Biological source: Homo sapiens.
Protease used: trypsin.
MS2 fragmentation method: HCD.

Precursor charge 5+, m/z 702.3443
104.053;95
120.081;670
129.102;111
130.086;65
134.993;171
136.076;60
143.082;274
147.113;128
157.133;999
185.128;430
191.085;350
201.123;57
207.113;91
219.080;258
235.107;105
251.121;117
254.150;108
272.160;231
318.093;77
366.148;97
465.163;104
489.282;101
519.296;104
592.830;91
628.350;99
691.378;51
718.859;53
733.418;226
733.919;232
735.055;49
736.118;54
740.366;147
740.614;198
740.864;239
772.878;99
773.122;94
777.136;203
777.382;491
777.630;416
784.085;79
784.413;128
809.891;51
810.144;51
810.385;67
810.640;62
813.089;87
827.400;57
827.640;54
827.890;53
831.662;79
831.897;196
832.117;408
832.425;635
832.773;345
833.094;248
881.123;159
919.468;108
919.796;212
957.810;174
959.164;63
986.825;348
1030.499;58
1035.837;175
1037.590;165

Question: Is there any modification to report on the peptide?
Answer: No, none to report.

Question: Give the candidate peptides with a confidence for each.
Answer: ALSMFSDDFGSFMRPHSEPLAFPARPGGAGNIK
Match probability: 99%
Lower-ranked matches: -

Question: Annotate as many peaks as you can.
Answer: 147.113 = y1 +K | 1037.590 = y11 | 519.296 = y11 2+ | 592.830 = y12 2+ +F | 628.350 = y13 2+ +A | 733.418 = y15 2+ +PL | 489.282 = y15 3+ | 691.378 = y20 3+ | 735.055 = y21 3+ +M | 784.085 = y22 3+ +F | 813.089 = y23 3+ +S | 881.123 = y25 3+ +FG | 919.468 = y26 3+ +D | 957.810 = y27 3+ +D | 986.825 = y28 3+ +S | 1035.837 = y29 3+ +F | 185.128 = b2 +AL | 272.160 = b3 +S | 129.102 = y1-H2O | 130.086 = y1-NH3 | 254.150 = b3-H2O | 157.133 = a2 | 191.085 = internal SM-CO | 201.123 = internal LS | 207.113 = internal FS-CO | 219.080 = internal SM | 235.107 = internal FS | 318.093 = internal SDD | 366.148 = internal SMF | 465.163 = internal FSDD | 104.053 = M immonium | 120.081 = F immonium | 733.919 = y15 2+ 13C | 784.413 = y22 3+ 13C | 919.796 = y26 3+ 13C

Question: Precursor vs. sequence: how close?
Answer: The error is -0.4 ppm relative to the theoretical m/z of 702.3445.

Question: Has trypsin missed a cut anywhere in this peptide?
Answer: None.

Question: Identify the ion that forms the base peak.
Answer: m/z: 157.133 | Ion: a2 | Description: the first 2 residues (AL), charge 1+, minus CO